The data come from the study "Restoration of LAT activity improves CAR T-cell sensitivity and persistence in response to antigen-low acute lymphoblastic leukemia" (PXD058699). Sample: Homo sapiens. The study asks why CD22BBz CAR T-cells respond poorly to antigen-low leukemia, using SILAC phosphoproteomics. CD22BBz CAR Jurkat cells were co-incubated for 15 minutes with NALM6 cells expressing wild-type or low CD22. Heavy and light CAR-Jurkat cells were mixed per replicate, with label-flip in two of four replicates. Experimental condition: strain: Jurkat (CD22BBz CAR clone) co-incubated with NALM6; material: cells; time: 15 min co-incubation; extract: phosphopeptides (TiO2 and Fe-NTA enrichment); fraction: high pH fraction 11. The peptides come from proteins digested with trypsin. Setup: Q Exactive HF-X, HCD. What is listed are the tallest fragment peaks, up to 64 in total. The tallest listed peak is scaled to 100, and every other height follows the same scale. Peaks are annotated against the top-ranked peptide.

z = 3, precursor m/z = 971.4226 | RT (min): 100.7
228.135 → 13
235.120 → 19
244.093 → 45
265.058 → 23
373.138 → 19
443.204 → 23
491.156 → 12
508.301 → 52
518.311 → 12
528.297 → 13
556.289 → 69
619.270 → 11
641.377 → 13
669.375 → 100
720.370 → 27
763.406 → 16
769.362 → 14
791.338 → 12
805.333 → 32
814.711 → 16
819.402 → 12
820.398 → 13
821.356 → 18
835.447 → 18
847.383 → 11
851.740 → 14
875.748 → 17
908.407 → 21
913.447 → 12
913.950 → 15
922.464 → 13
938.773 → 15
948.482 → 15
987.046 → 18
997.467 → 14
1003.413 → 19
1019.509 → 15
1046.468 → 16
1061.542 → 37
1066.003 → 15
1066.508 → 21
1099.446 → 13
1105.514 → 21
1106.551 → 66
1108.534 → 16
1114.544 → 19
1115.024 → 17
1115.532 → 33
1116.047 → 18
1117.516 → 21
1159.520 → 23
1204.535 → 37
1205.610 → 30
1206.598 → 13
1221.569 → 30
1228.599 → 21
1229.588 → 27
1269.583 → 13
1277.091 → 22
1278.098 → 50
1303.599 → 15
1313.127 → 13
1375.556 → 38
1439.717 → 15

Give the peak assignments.
508.30,y4
1046.47,y8
1117.52,y9 +A
1204.54,y10 +S
1303.60,y11 +V
769.36,y13(2+) +PH
847.38,y21(3+)
244.09,b2 +DQ
373.14,b3 +E
821.36,b7
1099.45,b9 +YD
1375.56,b11 +FE
805.33,b13(2+) +PH
763.41,y6-H3PO4
948.48,y8-H3PO4
1019.51,y9-H3PO4
1106.55,y10-H3PO4
1205.61,y11-H3PO4
1439.72,y13-H3PO4
720.37,y13-H3PO4(2+)
997.47,y17-H3PO4(2+)
1066.00,y18-H3PO4(2+)
1115.53,y19-H3PO4(2+)
1221.57,y21-H3PO4(2+)
938.77,precursor-H3PO4(3+)
235.12,int(PH)
265.06,int(S(+79.97)P)
443.20,int(ANAW)
1066.51,y18-H3PO4(2+) 13C

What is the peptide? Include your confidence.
{"DQEPDVHYDFEPHVSANAWS(+79.97)PVMR(+6.02)": "99%"}